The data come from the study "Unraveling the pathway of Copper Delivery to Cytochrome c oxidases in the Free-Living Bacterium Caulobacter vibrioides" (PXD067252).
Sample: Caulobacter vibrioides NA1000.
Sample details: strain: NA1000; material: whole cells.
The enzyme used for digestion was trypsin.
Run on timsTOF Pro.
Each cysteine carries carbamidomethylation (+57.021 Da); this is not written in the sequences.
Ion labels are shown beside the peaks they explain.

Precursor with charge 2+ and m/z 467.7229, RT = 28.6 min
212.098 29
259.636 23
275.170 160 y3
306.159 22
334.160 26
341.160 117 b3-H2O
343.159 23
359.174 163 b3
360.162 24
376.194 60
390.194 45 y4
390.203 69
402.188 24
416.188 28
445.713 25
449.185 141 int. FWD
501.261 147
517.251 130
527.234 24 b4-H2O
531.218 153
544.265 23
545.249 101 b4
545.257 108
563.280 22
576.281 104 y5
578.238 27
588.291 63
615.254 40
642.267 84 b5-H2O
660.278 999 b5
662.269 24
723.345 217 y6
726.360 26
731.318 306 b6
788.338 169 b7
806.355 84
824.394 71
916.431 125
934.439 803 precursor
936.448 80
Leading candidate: QT(-18.01)FWDAGK - about even, 55%
Measured neutral mass: 933.431 Da